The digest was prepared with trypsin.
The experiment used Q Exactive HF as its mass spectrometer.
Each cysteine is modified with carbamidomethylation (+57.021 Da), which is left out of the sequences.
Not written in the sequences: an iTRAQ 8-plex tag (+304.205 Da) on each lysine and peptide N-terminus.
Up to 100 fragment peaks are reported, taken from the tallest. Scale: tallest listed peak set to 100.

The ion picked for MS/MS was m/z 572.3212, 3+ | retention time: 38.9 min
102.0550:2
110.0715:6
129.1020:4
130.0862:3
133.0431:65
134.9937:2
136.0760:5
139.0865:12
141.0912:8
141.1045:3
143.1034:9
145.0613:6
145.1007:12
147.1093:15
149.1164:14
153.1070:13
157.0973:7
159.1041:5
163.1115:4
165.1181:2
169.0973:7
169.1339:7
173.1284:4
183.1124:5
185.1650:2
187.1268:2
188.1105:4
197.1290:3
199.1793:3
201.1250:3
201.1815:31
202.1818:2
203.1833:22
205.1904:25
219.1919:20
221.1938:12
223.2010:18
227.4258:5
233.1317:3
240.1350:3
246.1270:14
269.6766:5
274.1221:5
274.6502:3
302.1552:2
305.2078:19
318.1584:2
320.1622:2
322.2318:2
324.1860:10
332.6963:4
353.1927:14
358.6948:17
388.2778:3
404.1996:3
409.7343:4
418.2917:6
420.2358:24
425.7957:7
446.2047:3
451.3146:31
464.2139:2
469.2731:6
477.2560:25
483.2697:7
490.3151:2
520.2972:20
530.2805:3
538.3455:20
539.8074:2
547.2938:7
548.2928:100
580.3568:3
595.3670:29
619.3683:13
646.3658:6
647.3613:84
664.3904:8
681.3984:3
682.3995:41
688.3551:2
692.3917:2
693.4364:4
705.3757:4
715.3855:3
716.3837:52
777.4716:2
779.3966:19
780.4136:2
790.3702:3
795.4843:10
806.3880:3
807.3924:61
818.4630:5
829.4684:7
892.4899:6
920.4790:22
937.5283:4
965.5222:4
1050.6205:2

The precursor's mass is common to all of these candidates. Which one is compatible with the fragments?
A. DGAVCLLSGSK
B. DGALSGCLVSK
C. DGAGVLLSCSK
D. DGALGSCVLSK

The answer is A, DGAVCLLSGSK.

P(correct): 0.99
Explained peaks:
- b3, 548.2928
- b4, 647.3613
- imm. C(cam), 133.0431
- b5, 807.3924
- y4, 682.3995
- y1, 451.3146
- y3, 595.3670
- b2, 477.2560
- b1, 420.2358
- b6, 920.4790
- y2, 538.3455
- a3, 520.2972
- a5, 779.3966
- intact tag, 305.2078
- int. CL-CO, 246.1270
- a4, 619.3683
- y5, 795.4843
- y4-H2O, 664.3904
- int. SG, 145.0613
- int. CL, 274.1221
- y2^2, 269.6766
- y4-H2O^2, 332.6963
- b3-H2O, 530.2805
- y5-H2O, 777.4716